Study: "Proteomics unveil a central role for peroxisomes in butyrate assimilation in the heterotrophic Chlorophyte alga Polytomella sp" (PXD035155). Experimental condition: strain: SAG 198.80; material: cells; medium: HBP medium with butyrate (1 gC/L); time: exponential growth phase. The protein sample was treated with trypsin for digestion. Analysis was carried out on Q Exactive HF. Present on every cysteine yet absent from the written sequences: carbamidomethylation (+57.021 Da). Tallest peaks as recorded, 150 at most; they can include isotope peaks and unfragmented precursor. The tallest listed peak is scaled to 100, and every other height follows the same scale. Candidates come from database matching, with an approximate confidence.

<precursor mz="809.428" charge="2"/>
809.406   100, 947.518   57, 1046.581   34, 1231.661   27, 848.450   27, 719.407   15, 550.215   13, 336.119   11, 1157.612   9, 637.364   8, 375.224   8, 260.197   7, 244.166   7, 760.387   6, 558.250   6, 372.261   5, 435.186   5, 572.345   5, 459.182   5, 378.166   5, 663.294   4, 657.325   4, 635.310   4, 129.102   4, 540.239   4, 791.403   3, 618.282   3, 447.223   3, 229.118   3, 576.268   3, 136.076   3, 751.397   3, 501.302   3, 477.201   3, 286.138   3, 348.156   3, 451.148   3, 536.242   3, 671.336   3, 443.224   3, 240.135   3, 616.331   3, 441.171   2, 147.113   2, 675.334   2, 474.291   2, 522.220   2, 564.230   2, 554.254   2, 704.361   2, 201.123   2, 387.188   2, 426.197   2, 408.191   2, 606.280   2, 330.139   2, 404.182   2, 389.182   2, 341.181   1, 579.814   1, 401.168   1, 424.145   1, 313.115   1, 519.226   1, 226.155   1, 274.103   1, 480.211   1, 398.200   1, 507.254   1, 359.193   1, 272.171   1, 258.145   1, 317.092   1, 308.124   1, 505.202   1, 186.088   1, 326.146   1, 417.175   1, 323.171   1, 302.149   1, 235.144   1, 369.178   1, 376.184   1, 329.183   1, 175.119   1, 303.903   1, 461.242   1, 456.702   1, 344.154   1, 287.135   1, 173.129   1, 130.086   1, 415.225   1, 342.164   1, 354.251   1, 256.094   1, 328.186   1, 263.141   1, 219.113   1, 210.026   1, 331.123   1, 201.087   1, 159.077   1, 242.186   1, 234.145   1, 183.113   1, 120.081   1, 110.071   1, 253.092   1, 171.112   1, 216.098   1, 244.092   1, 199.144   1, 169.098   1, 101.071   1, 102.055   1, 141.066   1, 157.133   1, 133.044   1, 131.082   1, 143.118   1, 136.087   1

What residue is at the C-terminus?
Lysine, written K.

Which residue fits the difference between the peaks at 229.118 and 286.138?
A gap of 57.020 fits glycine (G), residue mass 57.021.

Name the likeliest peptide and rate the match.
#1 IDGTGQVVEFAEKPK (99%)

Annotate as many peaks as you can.
947.52: y8; 1046.58: y9; 1231.66: y11; 848.45: y7; 719.41: y6; 1157.61: y10-NH3; 244.17: y2; 372.26: y3; 572.35: y5; 129.10: y1-H2O; 447.22: int. VEFA; 229.12: b2; 501.30: y4; 286.14: b3; 348.16: int. EFA; 671.34: b7; 616.33: y11(2+); 147.11: y1; 554.25: b6-H2O; 201.12: a2; 387.19: b4; 426.20: b5-H2O; 226.16: y2-H2O; 274.10: int. DGT; 359.19: a4; 258.15: a3; 186.09: int. GQ; 369.18: b4-H2O; 376.18: int. VEF; 329.18: int. AEK; 344.15: int. GTGQ; 287.14: int. TGQ; 130.09: y1-NH3; 354.25: y3-H2O; 256.09: int. DGT-H2O; 328.19: int. VVE; 219.11: int. FA; 331.12: int. DGTG; 201.09: int. AE; 159.08: int. GT; 120.08: imm(F); 216.10: int. GTG; 199.14: int. VV; 101.07: imm(Q); 102.06: imm(E); 141.07: int. GT-H2O; 131.08: int. GT-CO

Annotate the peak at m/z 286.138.
The ion b3 gives the peak at m/z 286.138; it corresponds to the first 3 residues (IDG), charge 1+.

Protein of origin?
glucose-1-phosphate adenylyltransferase (PPAR00522_LOCUS19356, A0A7S0VIV1, Polytomella parva), residues 251 to 265.

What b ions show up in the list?
b2, b3, b4 and b7.